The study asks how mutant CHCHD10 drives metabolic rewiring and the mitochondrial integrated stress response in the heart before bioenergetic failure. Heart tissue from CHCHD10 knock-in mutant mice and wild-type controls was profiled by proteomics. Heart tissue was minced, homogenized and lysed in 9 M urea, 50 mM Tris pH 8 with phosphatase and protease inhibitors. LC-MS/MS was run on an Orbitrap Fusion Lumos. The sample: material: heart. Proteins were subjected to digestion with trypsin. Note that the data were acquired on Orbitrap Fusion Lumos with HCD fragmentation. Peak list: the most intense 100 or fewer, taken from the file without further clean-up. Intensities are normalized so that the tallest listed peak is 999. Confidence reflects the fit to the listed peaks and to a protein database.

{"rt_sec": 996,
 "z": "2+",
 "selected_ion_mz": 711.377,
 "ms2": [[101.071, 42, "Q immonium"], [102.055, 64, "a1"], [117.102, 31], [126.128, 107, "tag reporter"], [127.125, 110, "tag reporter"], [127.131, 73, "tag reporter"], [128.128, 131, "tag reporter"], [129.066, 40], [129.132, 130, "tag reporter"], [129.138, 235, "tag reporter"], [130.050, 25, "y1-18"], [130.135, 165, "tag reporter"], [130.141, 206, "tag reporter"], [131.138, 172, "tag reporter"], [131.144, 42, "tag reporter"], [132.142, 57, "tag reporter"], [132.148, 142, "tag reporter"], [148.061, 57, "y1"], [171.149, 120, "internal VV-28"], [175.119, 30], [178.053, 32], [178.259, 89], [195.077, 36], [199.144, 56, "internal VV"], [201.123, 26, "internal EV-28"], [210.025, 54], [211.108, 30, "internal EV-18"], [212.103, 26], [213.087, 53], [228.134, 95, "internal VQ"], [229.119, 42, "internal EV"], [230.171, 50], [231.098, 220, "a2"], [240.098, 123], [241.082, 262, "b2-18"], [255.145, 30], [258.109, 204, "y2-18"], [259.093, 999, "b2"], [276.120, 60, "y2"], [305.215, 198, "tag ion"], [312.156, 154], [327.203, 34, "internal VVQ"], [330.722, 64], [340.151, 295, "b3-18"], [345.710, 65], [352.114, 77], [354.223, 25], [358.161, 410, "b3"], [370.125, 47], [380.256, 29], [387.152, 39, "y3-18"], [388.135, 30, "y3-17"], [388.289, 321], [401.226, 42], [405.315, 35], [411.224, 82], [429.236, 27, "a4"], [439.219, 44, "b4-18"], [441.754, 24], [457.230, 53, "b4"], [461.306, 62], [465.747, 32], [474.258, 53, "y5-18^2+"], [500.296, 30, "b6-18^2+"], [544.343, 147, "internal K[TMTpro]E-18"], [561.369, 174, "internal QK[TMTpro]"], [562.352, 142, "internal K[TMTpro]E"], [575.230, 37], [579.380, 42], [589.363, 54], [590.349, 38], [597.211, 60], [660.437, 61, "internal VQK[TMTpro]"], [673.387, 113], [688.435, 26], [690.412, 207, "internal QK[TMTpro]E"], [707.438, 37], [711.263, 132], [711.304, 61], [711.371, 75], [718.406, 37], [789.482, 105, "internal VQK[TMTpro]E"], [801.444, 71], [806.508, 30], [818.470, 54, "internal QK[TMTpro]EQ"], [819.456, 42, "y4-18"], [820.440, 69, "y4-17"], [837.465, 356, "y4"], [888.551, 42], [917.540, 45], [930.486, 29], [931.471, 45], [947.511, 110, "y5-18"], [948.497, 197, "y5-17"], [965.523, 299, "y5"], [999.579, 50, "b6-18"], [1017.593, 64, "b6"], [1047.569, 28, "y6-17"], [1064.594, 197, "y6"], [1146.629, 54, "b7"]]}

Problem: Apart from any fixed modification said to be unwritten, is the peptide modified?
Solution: Yes (a TMTpro tag on K6).

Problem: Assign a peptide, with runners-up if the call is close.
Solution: EEVVQK[TMTpro]EQE - high, 99%

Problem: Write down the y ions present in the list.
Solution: y1, y2, y4, y5 and y6.

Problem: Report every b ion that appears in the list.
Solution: b2, b3, b4, b6 and b7.

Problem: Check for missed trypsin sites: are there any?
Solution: Count: 1. Location: after K6.